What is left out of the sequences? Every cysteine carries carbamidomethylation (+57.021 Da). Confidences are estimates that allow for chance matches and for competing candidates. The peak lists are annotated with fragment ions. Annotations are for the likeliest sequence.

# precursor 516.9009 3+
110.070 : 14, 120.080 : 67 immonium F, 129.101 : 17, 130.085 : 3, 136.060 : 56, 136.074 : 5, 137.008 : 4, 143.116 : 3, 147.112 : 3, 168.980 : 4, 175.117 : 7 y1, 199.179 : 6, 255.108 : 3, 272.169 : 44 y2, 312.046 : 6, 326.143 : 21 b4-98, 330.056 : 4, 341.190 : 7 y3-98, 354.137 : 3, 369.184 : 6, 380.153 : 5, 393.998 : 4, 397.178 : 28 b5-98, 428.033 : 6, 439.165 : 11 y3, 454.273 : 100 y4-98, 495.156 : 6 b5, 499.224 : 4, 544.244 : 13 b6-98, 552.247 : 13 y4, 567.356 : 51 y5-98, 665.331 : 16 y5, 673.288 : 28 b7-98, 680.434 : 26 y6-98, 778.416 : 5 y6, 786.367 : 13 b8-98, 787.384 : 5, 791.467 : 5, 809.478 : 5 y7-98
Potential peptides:
- AS(+79.97)GQAFELILS(+79.97)PR - high
Calculated mass: 1547.6786 Da | Bond coverage: 7 of 12 | Neutral mass: 1547.681 Da | Residues whose order the peaks leave open: A1-A5, F6-E7

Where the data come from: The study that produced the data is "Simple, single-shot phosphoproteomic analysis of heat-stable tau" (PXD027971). The study's record names Macaca mulatta and Rattus norvegicus. Cleavage enzyme: trypsin. Tandem mass spectra were obtained on Q Exactive.